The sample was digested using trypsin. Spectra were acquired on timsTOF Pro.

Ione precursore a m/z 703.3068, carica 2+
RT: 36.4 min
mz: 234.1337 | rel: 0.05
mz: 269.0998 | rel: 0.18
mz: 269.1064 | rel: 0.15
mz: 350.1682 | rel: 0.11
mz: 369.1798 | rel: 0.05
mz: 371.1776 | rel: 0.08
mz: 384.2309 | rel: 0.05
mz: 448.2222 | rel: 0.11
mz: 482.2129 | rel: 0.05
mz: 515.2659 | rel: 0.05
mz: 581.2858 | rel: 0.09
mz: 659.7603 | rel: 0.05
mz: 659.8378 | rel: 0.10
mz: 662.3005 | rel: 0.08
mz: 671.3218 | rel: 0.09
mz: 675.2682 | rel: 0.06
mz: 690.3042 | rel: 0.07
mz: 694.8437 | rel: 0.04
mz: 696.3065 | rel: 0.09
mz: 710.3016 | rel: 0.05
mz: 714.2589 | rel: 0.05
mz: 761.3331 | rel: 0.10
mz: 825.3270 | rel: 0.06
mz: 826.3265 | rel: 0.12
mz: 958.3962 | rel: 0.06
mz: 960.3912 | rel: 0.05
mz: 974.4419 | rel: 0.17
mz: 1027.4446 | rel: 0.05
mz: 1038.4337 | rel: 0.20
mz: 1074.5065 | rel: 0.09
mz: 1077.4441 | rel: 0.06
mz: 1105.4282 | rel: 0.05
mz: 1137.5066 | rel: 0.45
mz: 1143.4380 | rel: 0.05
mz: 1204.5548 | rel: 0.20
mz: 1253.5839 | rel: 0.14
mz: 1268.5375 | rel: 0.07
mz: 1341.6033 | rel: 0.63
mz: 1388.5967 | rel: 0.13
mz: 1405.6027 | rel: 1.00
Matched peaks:
y4: 448.2222
y6: 710.3016
y7: 825.3270
y9: 1038.4337
y10: 1137.5066
y11: 1268.5375
b2: 269.1064
b4: 482.2129
b5: 581.2858
b6: 696.3065
b8: 958.3962
b9: 1105.4282
y5-CH4SO: 515.2659
y7-CH4SO: 761.3331
y9-CH4SO: 974.4419
y11-CH4SO: 1204.5548
b3-H2O: 350.1682
parent: 1405.6027
Top hit: HMVNVDMMM(+15.99)GPK (0.98)
Modifications: oxidation on M9; Elemental formula: C57H96N16O17S4; Share of listed intensity explained: 58%; Order not fixed by the main ion series: G10-K12